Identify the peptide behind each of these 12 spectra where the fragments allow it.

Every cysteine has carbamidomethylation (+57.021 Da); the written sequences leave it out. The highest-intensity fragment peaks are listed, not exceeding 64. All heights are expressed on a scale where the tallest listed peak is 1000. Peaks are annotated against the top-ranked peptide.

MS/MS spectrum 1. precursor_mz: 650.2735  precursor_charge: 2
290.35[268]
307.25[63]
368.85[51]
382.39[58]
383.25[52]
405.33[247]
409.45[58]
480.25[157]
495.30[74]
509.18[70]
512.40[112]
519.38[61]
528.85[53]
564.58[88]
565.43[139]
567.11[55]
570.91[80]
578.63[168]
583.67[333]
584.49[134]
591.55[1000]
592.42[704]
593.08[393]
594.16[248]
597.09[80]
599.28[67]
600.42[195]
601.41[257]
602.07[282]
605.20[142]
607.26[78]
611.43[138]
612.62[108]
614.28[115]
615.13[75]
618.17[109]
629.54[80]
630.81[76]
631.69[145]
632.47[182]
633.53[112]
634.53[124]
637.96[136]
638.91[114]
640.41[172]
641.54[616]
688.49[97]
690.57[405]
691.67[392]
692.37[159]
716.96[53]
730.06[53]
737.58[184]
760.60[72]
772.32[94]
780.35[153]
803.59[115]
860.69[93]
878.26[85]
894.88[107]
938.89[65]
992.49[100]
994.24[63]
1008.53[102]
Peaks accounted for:
290.35 → y2 +DR
405.33 → y3 +D
591.55 → y4 +W
690.57 → y5 +V
803.59 → y6 +I
860.69 → y7 +G
480.25 → b5-17
512.40 → b6-98
611.43 → b7-98
692.37 → b7-17
992.49 → b9-18
601.41 → parent-98^2
641.54 → parent-18^2
Putative peptide: QGS[Phospho]SGIVWDDR, probability 65% or QGSS[Phospho]GIVWDDR, probability 35%
Positional isomers that this scan does not fully resolve.
Neutral mass: 1298.532 Da

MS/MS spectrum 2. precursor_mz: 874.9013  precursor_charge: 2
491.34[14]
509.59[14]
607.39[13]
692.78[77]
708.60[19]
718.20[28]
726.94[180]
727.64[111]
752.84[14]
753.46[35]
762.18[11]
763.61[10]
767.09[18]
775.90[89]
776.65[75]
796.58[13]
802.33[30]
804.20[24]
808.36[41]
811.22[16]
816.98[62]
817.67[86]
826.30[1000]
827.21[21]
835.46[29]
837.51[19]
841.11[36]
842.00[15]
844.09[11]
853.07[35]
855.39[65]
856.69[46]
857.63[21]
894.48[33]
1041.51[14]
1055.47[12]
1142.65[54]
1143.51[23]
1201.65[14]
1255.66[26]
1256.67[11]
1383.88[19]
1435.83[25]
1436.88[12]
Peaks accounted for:
855.39 → y7
1142.65 → y10 +SSI
1255.66 → y11 +I
775.90 → y13^2 +S[Phospho]K
894.48 → b8
726.94 → y13-98^2
796.58 → b8-98
826.30 → parent-98^2
1143.51 → y10 13C
1256.67 → y11 13C
Putative peptide: TPS[Phospho]KISSIFCGTQDK, probability 90% or T[Phospho]PSKISSIFCGTQDK, probability 5%
Positional isomers that this scan does not fully resolve.
Calculated mass: 1747.7852 Da; Share of listed intensity explained: 59%; Neutral mass: 1747.788 Da

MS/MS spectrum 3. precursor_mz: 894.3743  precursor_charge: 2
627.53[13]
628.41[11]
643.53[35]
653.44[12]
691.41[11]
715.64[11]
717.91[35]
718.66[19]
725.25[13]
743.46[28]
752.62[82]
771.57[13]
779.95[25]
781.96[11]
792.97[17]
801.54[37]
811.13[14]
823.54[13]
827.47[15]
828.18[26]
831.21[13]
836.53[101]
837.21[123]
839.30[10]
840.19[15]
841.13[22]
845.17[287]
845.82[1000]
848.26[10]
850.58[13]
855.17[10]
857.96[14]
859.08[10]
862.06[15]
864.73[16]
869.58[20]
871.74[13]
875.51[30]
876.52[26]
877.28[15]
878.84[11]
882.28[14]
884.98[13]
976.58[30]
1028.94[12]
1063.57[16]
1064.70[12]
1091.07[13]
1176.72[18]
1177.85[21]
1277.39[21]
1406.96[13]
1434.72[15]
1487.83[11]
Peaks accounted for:
643.53 → y5
976.58 → y8 +SMD
717.91 → y13^2
752.62 → y14-18^2
627.53 → b7-98
801.54 → b9-98
845.82 → parent-98^2
Putative peptide: S[Phospho]VSSGNLSSMDMVEHK, probability 65% or SVS[Phospho]SGNLSSMDMVEHK, probability 30%
Positional isomers that this scan does not fully resolve.
Neutral mass: 1786.734 Da

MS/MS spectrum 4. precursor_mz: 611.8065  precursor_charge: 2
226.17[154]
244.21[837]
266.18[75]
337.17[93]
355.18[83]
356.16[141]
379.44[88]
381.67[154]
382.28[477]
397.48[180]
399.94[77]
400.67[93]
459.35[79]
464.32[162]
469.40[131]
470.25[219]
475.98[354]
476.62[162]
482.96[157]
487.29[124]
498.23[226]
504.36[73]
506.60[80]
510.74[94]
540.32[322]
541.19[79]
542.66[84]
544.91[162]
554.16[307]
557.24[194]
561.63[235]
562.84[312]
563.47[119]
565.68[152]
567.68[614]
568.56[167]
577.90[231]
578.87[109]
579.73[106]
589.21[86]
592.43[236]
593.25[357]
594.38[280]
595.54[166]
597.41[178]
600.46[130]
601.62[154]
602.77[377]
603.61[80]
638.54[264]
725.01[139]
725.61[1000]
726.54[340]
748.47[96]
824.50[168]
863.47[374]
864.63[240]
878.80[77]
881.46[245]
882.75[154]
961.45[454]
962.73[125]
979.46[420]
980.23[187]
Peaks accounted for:
567.68 → y5
638.54 → y6 +A
725.61 → y7 +S
824.50 → y8 +V
498.23 → b5
979.46 → b10
226.17 → y2-18
399.94 → b5-98
487.29 → b6-98
961.45 → b10-18
244.21 → y2 or b3-98
470.25 → y4 or a5
881.46 → y9 or b10-98
562.84 → parent-98^2
602.77 → parent-18^2
568.56 → y5 13C
726.54 → y7 13C
Putative peptide: S[Phospho]SSGVSAPLIPK, probability 35% or SSS[Phospho]GVSAPLIPK, probability 30% or SS[Phospho]SGVSAPLIPK, probability 30%
Positional isomers that this scan does not fully resolve.
Neutral mass: 1221.598 Da

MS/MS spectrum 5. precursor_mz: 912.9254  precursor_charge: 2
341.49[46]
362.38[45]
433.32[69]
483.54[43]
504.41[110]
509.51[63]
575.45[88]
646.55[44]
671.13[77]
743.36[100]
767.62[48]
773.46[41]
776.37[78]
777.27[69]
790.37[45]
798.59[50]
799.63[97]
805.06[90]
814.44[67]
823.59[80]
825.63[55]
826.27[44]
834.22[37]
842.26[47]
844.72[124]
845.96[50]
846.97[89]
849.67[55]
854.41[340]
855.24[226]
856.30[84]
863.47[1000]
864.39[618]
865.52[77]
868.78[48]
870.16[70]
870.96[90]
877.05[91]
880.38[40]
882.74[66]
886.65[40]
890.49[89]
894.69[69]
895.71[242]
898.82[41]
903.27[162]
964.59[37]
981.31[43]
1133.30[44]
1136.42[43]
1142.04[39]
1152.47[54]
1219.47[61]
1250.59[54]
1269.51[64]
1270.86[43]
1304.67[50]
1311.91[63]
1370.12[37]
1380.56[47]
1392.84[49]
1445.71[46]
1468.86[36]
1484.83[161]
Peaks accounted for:
362.38 → y3 +SQK
433.32 → y4 +A
504.41 → y5 +A
575.45 → y6 +A
646.55 → y7 +A
844.72 → y9 +PT
1269.51 → y12 +DET[Phospho]
1484.83 → y14 +SQ
799.63 → y15^2 +I
341.49 → b3 +NLI
981.31 → b8
1250.59 → b11 +PTA
1392.84 → b13 +AA
846.97 → y16-18^2
964.59 → b8-17
1152.47 → b11-98
1304.67 → b12-17
1445.71 → b14-18
863.47 → parent-98^2
Putative peptide: NLISQDET[Phospho]PTAAAASQK, probability 95%
Calculated mass: 1823.8302 Da; Share of listed intensity explained: 37%; Neutral mass: 1823.836 Da

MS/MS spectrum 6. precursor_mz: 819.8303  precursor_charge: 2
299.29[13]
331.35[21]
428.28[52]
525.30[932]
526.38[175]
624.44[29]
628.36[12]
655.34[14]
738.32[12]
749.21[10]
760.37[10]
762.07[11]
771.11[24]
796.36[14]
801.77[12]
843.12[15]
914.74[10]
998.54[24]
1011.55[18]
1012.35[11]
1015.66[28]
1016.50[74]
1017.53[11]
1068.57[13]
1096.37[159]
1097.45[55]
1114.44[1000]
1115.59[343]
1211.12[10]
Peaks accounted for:
525.30 → y6
624.44 → y7 +V
1015.66 → b9
1114.44 → b10 +V
998.54 → b9-17
1016.50 → b10-98
1096.37 → b10-18
526.38 → y6 13C
1017.53 → b10-98 13C
1115.59 → b10 13C
Putative peptide: DKSDS[Phospho]DDATVPPPSGA, probability 45% or DKS[Phospho]DSDDATVPPPSGA, probability 45%
Positional isomers that this scan does not fully resolve.
Neutral mass: 1637.646 Da

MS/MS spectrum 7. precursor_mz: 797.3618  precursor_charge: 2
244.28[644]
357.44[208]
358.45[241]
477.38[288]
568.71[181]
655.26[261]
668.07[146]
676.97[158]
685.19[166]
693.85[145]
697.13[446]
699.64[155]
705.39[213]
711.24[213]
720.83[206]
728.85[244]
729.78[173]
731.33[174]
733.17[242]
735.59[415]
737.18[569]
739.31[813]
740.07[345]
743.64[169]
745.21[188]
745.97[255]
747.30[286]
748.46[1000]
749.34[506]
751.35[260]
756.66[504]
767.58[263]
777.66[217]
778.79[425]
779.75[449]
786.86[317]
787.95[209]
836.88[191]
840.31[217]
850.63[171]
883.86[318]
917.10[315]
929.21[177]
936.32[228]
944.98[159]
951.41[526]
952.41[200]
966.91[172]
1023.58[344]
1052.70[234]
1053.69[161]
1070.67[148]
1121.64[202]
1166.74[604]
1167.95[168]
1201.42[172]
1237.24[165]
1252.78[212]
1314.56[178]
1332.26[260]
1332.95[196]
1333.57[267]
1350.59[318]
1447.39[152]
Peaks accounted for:
358.45 → y3 +NPK
735.59 → y6 +S[Phospho]PI
951.41 → y8 +DT
1052.70 → y9 +T
1166.74 → y10 +N
357.44 → b3 +DQL
244.28 → y2 or b2
1252.78 → y12-98 or b12-98
1333.57 → b12-17 or y12-17
1350.59 → y12 or b12
748.46 → parent-98^2
952.41 → y8 13C
1053.69 → y9 13C
Putative peptide: DQLANTDTS[Phospho]PINPK, probability 55% or DQLANTDT[Phospho]SPINPK, probability 25% or DQLANT[Phospho]DTSPINPK, probability 15%
Positional isomers that this scan does not fully resolve.
Neutral mass: 1592.709 Da

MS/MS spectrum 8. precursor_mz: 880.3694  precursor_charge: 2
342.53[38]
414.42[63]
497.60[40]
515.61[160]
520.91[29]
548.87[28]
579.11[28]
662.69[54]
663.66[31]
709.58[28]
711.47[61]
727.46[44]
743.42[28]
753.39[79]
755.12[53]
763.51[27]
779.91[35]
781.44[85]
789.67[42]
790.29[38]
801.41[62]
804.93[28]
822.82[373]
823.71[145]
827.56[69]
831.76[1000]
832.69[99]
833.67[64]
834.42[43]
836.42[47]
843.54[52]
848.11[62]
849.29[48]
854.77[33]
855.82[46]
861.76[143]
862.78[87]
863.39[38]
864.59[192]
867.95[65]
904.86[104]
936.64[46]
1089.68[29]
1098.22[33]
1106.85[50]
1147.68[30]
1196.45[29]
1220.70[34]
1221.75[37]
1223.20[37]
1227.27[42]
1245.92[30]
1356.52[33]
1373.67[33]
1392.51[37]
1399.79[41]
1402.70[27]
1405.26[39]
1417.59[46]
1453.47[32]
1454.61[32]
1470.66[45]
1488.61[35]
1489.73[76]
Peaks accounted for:
414.42 → y4
515.61 → y5 +T
662.69 → y6 +F
864.59 → y8 +SD
1106.85 → y11 +GNA
1220.70 → y12 +N
711.47 → b7
497.60 → y5-18
1089.68 → y11-17
727.46 → b8-98
1147.68 → b12-98
1399.79 → b14-18
1470.66 → b15-18
831.76 → parent-98^2
Putative peptide: ASVS[Phospho]DNGNASDFTAAPR, probability 75% or AS[Phospho]VSDNGNASDFTAAPR, probability 20%
Positional isomers that this scan does not fully resolve.
Neutral mass: 1758.724 Da

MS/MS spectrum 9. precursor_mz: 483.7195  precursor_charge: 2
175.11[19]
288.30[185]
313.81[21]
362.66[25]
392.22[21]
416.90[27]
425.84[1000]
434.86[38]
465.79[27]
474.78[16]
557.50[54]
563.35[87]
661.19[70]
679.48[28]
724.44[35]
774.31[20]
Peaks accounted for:
175.11 → y1 +R
288.30 → y2 +I
557.50 → y5 +PGD
724.44 → y6 +S[Phospho]
362.66 → y6^2
679.48 → b6
313.81 → y6-98^2
392.22 → b3-18
661.19 → b6-18
774.31 → b7-18
Putative peptide: EIS[Phospho]PGDIR, probability 99%
Calculated mass: 965.4219 Da; Share of listed intensity explained: 29%; Neutral mass: 965.424 Da

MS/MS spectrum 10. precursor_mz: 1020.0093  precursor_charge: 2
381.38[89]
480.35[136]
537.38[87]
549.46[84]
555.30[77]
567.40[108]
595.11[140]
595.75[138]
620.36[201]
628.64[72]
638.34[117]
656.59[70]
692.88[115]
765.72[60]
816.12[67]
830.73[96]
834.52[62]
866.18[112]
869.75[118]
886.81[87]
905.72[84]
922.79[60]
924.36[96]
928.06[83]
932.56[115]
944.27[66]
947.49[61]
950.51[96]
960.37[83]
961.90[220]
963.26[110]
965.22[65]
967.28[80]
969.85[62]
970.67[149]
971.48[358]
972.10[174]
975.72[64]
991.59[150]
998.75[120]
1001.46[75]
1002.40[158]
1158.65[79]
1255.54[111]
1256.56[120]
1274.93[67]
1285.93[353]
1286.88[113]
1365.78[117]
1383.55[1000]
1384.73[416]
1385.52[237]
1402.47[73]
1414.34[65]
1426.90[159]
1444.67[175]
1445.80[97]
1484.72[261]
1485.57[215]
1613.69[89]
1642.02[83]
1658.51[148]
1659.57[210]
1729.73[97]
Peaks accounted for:
381.38 → y3 +AYK
480.35 → y4 +V
991.59 → y9
1158.65 → y10 +S[Phospho]
1383.55 → y12 +PQ
1484.72 → y13 +T
928.06 → y17^2
555.30 → b6
656.59 → b7 +T
1444.67 → b14
1729.73 → b17 +DVA
537.38 → b6-18
638.34 → b7-18
950.51 → b10-98
1256.56 → b12-18
628.64 → a7
595.11 → y5 or y11-98^2
971.48 → parent-98^2
1384.73 → y12 13C
1445.80 → b14 13C
1485.57 → y13 13C
Putative peptide: IAVASLTPQS[Phospho]PEGIDVAYK, probability 99%
Calculated mass: 2038.0024 Da; Share of listed intensity explained: 44%; Neutral mass: 2038.004 Da

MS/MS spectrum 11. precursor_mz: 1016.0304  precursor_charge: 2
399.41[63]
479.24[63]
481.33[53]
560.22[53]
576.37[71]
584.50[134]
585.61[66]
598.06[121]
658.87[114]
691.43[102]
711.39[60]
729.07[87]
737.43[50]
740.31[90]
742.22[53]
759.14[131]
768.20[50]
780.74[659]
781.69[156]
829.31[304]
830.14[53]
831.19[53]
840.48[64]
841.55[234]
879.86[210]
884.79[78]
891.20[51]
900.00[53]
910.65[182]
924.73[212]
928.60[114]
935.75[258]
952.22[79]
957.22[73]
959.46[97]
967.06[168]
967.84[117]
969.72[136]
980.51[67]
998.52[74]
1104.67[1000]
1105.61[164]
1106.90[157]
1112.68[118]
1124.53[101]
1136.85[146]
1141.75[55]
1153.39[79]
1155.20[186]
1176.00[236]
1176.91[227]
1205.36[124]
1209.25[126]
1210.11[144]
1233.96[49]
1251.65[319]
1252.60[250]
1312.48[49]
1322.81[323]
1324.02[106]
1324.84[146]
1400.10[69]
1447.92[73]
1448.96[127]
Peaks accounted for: none made
Putative peptide: no reliable match
Neutral mass: 2030.046 Da

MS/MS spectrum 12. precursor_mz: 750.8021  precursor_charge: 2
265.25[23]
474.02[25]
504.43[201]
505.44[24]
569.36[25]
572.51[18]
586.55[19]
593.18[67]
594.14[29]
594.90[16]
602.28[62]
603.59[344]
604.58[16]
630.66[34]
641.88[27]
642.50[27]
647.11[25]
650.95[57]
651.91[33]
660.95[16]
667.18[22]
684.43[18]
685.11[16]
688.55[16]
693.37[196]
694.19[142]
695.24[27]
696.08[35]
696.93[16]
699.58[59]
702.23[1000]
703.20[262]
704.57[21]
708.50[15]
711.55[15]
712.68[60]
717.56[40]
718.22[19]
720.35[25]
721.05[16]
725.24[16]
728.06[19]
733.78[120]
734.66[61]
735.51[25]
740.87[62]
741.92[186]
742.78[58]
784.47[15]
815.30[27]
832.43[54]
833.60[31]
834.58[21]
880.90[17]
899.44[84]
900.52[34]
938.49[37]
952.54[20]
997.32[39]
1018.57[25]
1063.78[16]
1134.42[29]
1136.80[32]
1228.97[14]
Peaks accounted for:
504.43 → y4
603.59 → y5 +V
717.56 → y6 +N
832.43 → y7 +D
1018.57 → y9 +GE
997.32 → b9
699.58 → y6-18
899.44 → b9-98
702.23 → parent-98^2
741.92 → parent-18^2
505.44 → y4 13C
604.58 → y5 13C
833.60 → y7 13C
900.52 → b9-98 13C
Putative peptide: S[Phospho]LSDGEDNVNNTR, probability 55% or SLS[Phospho]DGEDNVNNTR, probability 40%
Positional isomers that this scan does not fully resolve.
Neutral mass: 1499.590 Da

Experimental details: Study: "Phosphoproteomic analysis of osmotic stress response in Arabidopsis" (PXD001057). In terms of species, the sample is from Arabidopsis thaliana. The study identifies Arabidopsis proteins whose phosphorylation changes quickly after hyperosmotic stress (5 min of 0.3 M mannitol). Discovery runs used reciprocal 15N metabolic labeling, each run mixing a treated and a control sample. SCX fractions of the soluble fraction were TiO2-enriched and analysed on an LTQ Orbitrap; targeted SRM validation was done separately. The peptides were measured on LTQ Orbitrap. MS2 resolution: low (0.5 m/z tolerance).